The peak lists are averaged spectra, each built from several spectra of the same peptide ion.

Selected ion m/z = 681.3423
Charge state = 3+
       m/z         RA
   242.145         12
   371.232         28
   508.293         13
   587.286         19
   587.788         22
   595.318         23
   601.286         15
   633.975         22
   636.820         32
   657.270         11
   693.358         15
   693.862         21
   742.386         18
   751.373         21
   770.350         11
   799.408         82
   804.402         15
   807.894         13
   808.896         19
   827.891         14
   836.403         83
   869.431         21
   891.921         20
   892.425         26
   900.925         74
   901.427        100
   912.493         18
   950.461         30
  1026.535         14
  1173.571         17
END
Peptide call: AAVEGNDLVM(+15.99)NLGFSHPVR
Assignment confidence: 99%
Lower-ranked matches: none
Molecular formula: C88H140N26O28S
Intensity explained: 80%
Backbone bonds with an ion: 13 of 18
Order taken from the database: E4-G5, N6-D7, P17-R19
Annotated peaks:
371.23 → y3
508.29 → y4
595.32 → y5
742.39 → y6
799.41 → y7
912.49 → y8
1026.54 → y9
1173.57 → y10
587.29 → y10^2+
636.82 → y11^2+
693.36 → y12^2+
807.89 → y14^2+
900.93 → y16^2+
950.46 → y17^2+
633.98 → y17^3+
242.15 → b3
657.27 → b7
770.35 → b8
869.43 → b9
891.92 → y16-H2O^2+
892.43 → y16-NH3^2+
587.79 → y10^2+ iso1
693.86 → y12^2+ iso1
901.43 → y16^2+ iso1

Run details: Species of origin: Zea mays. For these spectra the fragmentation method was CID.